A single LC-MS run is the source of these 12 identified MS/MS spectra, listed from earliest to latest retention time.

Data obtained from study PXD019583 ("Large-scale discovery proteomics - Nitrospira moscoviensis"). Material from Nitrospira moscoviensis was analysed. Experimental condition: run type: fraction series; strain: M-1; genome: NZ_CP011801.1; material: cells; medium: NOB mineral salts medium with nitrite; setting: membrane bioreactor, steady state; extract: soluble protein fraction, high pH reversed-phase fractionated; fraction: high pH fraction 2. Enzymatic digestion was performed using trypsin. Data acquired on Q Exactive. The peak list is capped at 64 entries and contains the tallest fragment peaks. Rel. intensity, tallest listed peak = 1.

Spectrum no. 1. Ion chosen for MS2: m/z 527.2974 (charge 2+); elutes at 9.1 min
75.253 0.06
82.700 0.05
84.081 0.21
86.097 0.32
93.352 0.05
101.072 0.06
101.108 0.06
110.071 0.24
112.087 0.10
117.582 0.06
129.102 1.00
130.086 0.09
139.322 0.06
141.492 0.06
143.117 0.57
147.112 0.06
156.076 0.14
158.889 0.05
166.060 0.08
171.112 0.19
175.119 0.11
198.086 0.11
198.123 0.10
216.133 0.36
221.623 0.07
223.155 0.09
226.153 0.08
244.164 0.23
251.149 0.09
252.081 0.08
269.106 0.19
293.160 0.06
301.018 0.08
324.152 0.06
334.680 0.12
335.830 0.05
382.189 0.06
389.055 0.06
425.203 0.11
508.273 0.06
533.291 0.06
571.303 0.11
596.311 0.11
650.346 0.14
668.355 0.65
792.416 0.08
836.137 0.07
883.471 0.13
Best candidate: AVSKPPETPK
Chance of being right: 99%
Peak assignments: y1-18 129.102, y6 668.355, a2 143.117, y2 244.164, immonium K-17 84.081, b2 171.112, y6-18 650.346, y8 883.471, y6^2 334.680, y5 571.303, internal PPET 425.203, y1-17 130.086, b8-18 792.416, y2-18 226.153, y1 147.112, internal PPE 324.152, immonium K 101.108

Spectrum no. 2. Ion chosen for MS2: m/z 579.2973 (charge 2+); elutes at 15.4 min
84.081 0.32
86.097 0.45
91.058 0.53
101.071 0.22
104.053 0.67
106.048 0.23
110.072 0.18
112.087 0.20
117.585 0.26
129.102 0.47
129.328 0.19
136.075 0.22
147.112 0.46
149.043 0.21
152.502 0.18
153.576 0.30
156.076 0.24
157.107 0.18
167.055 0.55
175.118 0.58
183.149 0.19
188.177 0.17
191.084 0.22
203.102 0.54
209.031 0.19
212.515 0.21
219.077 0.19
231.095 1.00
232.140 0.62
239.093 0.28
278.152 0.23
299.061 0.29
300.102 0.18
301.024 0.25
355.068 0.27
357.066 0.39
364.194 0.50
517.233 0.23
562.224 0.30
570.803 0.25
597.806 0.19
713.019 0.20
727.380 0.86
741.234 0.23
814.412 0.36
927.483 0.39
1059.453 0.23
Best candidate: TELSPAQQQR
Chance of being right: 90%
Peak assignments: b2 231.095, y6 727.380, y1 175.118, a2 203.102, y6^2 364.194, immonium L/I 86.097, y7 814.412, immonium Q 101.071, immonium R-17 112.087, y1-18 157.107

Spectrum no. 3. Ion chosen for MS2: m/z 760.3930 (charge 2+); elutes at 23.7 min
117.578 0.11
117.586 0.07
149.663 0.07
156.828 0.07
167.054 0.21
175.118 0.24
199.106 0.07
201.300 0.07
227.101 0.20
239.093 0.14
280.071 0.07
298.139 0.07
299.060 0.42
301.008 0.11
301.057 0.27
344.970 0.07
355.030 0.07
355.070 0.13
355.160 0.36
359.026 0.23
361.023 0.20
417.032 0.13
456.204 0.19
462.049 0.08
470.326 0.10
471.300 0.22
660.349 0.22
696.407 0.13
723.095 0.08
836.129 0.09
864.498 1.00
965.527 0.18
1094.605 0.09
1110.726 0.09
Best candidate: [+42.0106]-SAPEQTPAPQPAKR
Chance of being right: 90%
Peak assignments: y8 864.498, internal PEQ 355.160, y1 175.118, y12^2 660.349, y4 471.300, internal PEQT 456.204, y9 965.527, y6 696.407, b3 298.139

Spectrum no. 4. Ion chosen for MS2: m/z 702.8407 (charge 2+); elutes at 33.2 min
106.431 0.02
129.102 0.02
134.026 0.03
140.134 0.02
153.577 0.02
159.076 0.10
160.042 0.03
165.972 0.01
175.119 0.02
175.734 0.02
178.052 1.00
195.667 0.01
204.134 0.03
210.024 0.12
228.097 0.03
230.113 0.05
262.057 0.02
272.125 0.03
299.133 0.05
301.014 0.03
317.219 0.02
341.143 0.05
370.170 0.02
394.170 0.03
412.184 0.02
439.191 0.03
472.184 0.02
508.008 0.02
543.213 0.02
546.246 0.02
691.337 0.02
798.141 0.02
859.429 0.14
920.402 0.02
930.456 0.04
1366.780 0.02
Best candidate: TGASSAAPAGDMALGK
Chance of being right: 90%
Peak assignments: y9 859.429, b2 159.076, internal PAGD 341.143, b3 230.113, b4-18 299.133, y10 930.456, y2 204.134, b7 546.246, y1-18 129.102, y3 317.219, y7 691.337, internal PAGDM 472.184

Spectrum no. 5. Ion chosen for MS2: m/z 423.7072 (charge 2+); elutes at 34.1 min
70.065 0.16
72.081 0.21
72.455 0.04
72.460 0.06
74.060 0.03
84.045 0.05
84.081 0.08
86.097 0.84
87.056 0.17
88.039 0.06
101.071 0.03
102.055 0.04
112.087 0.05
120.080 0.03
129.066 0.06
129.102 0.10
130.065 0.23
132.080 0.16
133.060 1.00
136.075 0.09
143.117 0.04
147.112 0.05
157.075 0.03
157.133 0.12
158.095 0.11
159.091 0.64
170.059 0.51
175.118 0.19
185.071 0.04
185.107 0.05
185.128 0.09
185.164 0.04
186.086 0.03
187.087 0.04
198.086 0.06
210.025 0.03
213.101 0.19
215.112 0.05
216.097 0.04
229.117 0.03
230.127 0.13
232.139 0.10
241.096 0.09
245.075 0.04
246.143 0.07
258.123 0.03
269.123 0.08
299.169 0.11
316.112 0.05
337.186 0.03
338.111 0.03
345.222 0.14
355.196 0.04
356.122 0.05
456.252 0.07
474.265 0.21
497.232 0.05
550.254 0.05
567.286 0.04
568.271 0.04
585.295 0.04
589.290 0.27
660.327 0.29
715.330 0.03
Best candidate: WADELGR
Chance of being right: 99%
Peak assignments: immonium L/I 86.097, immonium W 159.091, y6 660.327, y5 589.290, y4 474.265, y1 175.118, y3 345.222, a2 230.127, y2 232.139, y4-18 456.252, immonium D 88.039, immonium E-18 84.045, y2-17 215.112, internal ADE 316.112, immonium R-17 112.087, immonium E 102.055, b2 258.123

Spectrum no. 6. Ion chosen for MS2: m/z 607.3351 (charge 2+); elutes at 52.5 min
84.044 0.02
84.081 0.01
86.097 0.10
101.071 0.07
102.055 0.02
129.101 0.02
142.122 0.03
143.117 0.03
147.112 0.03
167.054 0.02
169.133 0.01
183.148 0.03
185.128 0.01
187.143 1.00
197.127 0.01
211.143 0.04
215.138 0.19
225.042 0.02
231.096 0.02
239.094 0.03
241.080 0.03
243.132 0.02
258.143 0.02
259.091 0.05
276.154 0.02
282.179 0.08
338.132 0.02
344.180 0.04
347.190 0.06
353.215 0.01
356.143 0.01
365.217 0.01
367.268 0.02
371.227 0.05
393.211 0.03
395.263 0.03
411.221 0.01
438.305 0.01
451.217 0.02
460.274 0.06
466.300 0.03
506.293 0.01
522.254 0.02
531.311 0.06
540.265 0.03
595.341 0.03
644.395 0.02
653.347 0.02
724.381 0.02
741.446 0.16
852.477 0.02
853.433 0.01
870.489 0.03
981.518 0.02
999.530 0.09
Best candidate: TIEEPLALAEK
Chance of being right: 99%
Peak assignments: a2 187.143, b2 215.138, y7 741.446, immonium L/I 86.097, y9 999.530, internal PLA 282.179, y5 531.311, y3 347.190, y4 460.274, y7^2 371.227, internal EE 259.091, b3 344.180, internal PL 211.143, internal PLAL 395.263, y1 147.112, internal PLALAE 595.341, internal PLALA 466.300, internal PL-28 183.148, y8 870.489, internal EE-18 241.080, internal IE 243.132, y2 276.154, internal EE-28 231.096, immonium E 102.055, immonium E-18 84.044, y1-18 129.101, y9-18 981.518, y8-18 852.477, y6 644.395, y2-18 258.143, internal EEP-18 338.132, internal LA 185.128, b2-18 197.127, internal EEP 356.143, immonium K-17 84.081, internal EPLA 411.221

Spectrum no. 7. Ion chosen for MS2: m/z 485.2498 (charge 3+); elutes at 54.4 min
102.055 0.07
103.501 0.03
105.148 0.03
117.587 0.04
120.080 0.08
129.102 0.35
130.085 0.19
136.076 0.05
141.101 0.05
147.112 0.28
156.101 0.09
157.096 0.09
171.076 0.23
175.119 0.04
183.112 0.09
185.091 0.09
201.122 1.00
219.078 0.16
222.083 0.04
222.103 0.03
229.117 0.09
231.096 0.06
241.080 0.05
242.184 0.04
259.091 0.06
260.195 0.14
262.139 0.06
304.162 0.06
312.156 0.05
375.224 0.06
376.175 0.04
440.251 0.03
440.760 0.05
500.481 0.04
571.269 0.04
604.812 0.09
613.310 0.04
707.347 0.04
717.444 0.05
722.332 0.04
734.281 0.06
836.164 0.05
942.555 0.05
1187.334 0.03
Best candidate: DIEESYKDTILK
Chance of being right: 90%
Peak assignments: a2 201.122, y1-18 129.102, y1 147.112, y1-17 130.085, y2 260.195, b2 229.117, immonium E 102.055, internal EE 259.091, internal EE-28 231.096, internal EE-18 241.080, y7^2 440.760, y6 717.444, immonium Y 136.076, y10^2 613.310, y2-18 242.184

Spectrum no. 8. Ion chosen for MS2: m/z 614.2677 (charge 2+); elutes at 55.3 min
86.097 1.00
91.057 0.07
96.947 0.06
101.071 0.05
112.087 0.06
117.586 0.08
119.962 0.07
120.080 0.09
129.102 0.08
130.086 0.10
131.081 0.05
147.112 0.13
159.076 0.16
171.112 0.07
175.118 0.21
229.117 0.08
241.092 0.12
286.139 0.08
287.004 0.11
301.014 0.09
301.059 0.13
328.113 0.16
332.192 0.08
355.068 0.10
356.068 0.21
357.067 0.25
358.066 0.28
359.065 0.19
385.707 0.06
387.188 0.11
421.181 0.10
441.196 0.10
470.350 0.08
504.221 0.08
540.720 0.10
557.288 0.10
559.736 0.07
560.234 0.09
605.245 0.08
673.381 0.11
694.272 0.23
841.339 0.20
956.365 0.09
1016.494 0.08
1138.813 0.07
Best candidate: TGLDFGTDMDR
Chance of being right: 99%
Peak assignments: immonium L/I 86.097, y6 694.272, y1 175.118, y7 841.339, b2 159.076, y3 421.181, immonium F 120.080, y8 956.365, internal GLD 286.139, immonium R-17 112.087, a2 131.081

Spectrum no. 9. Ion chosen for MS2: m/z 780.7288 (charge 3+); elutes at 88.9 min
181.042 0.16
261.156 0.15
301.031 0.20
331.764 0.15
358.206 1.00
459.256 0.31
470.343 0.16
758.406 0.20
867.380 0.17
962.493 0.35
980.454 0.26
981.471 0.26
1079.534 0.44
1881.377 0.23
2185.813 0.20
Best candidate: IADQVNHMAVLWGFAEVTPNK
Chance of being right: 90%
Peak assignments: y3 358.206, b10 1079.534, y9 962.493, y4 459.256, b9 980.454, y7 758.406, y2 261.156

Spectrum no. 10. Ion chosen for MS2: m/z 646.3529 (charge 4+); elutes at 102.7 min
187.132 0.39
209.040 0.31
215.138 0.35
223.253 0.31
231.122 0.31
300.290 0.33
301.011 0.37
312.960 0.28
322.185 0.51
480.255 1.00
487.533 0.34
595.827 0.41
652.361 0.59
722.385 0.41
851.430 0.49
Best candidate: ALHPTFTITAHLLTTIEEISAFR
Chance of being right: 90%
Peak assignments: y4 480.255, b12^2 652.361, b3 322.185, y7 851.430, b11^2 595.827, y6 722.385, internal TI 215.138

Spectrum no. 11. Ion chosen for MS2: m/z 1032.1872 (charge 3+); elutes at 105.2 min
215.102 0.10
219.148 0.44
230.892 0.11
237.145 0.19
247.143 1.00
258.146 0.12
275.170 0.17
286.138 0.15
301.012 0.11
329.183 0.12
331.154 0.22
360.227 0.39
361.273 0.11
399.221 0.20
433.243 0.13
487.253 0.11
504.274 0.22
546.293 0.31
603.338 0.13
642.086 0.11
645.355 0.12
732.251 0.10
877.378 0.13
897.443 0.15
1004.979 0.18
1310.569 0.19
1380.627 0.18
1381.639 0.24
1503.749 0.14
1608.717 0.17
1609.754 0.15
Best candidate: VFIVDAISGLAGETIDIAGSHMYMVAGTAGK
Chance of being right: 90%
Peak assignments: b2 247.143, a2 219.148, b3 360.227, y14 isotope 1381.639, y6 504.274, internal IVDA 399.221, y14 1380.627, y20^2 1004.979, y16 1608.717, y3 275.170, y9 897.443, internal VDA 286.138, y5 433.243, y7 603.338, y3-17 258.146, internal AISG 329.183, b6 645.355, y6-17 487.253, internal VD 215.102

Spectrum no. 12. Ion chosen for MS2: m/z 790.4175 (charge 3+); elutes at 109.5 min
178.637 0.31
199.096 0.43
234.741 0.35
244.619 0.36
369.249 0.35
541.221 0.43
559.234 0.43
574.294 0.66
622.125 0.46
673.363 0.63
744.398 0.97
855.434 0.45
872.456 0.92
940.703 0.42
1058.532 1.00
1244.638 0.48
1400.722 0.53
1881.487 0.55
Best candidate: DGTDVAIIAIGVSVWQAVQAAER
Chance of being right: 90%
Peak assignments: y9 1058.532, y7 744.398, y8 872.456, y5 574.294, y6 673.363, y13 1400.722, y11 1244.638, y8-17 855.434, b6-18 541.221, b6 559.234, internal AIIA 369.249